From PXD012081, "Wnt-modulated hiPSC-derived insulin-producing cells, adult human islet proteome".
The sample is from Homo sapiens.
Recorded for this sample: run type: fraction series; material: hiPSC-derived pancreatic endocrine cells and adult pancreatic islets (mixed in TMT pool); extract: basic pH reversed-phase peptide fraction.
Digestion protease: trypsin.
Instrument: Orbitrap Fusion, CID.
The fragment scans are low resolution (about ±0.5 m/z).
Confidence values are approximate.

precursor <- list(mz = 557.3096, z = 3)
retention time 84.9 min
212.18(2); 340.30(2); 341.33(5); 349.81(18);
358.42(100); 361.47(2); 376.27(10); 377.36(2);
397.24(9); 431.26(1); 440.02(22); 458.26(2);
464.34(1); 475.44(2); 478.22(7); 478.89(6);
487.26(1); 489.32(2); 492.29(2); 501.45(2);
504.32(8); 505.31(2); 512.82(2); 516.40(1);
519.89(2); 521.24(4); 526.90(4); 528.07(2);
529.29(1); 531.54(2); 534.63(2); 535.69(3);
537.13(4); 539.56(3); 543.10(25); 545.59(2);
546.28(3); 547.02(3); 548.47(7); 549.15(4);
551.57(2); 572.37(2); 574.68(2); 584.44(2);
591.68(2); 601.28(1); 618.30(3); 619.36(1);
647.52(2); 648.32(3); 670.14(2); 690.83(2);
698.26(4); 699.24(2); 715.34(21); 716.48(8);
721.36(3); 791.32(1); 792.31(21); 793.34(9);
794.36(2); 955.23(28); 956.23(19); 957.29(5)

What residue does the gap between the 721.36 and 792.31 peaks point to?
The match is alanine (A): gap 70.95, residue mass 71.04.

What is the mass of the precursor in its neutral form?
1668.907 Da = 3 × (m/z − 1.00728).

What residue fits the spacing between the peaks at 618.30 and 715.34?
The two peaks differ by 97.04; this matches proline (P), residue mass 97.05.

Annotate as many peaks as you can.
376.27 y1 +K[+229.1629], 504.32 y2 +Q, 618.30 y3 +N, 715.34 y4 +P, 358.42 y4^2, 440.02 y5^2 +Y, 721.36 b4, 792.31 b5 +A, 478.22 b6^2 +Y, 526.90 b7^2 +P, 546.28 a3, 377.36 y1+i, 505.31 y2+i, 619.36 y3+i, 716.48 y4+i, 793.34 b5+i

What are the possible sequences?
[+229.1629]-LC[+57.0215]AFAYPNQK[+229.1629], probability 99%

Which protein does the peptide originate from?
Developmental pluripotency-associated protein 4 (DPPA4, Q7L190), residues 121 to 130.

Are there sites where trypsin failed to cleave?
None were missed.

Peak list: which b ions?
b4, b5, b6 and b7.